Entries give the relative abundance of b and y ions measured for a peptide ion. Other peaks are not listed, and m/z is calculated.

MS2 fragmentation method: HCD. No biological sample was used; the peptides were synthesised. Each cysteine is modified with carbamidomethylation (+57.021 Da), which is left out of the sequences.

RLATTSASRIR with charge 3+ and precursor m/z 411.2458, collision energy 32
538.315(100) [y(10)^2],
481.773(90) [y(9)^2],
175.119(79) [y(1)],
472.767(65) [b(9)^2],
442.277(51) [b(4)],
543.325(46) [b(5)],
341.230(38) [b(3)],
630.357(26) [b(6)],
288.203(25) [y(2)],
446.254(21) [y(8)^2],
395.730(17) [y(7)^2],
602.373(16) [y(5)],
529.309(16) [b(10)^2],
270.192(16) [b(2)],
345.206(15) [y(6)^2],
301.690(10) [y(5)^2],
531.336(10) [y(4)],
266.172(9) [y(4)^2],
689.405(9) [y(6)],
788.426(9) [b(8)],
701.394(8) [b(7)],
790.453(6) [y(7)],
962.538(5) [y(9)],
891.501(5) [y(8)],
444.304(3) [y(3)],
222.656(3) [y(3)^2],
351.201(2) [b(7)^2]

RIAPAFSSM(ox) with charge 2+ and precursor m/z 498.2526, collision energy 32
166.053(100) [y(1)],
656.388(68) [b(6)],
253.085(63) [y(2)],
509.319(52) [b(5)],
743.420(45) [b(7)],
830.452(29) [b(8)],
341.230(27) [b(3)],
340.117(15) [y(3)],
655.276(7) [y(6)],
487.186(4) [y(4)],
270.192(4) [b(2)],
438.282(2) [b(4)],
372.214(1) [b(7)^2],
219.645(1) [b(4)^2],
328.698(1) [b(6)^2],
558.223(1) [y(5)],
255.163(1) [b(5)^2]

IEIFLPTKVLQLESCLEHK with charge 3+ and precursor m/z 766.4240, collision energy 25
841.451(100) [y(14)^2],
971.527(64) [y(16)^2],
1028.069(62) [y(17)^2],
897.993(44) [y(15)^2],
243.134(42) [b(2)],
356.218(22) [b(3)],
503.286(17) [b(4)],
1015.488(12) [y(8)],
616.370(10) [b(5)],
773.361(9) [y(6)],
902.404(8) [y(7)],
1092.590(8) [y(18)^2],
1143.546(6) [y(9)],
1041.634(5) [b(9)],
147.113(5) [y(1)],
641.892(4) [b(11)^2],
1256.630(3) [y(10)],
1154.718(3) [b(10)],
284.172(3) [y(2)],
1282.777(3) [b(11)],
521.321(2) [b(9)^2],
508.247(2) [y(8)^2],
413.214(2) [y(3)]

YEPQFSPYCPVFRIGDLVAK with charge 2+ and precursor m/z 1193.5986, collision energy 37
1634.872(100) [y(14)],
1214.726(77) [y(11)],
218.150(41) [y(2)],
1721.904(37) [y(15)],
293.113(32) [b(2)],
147.113(27) [y(1)],
1374.756(27) [y(12)],
430.302(16) [y(4)],
1868.973(15) [y(16)],
871.536(15) [y(8)],
1537.820(11) [y(13)],
518.225(9) [b(4)]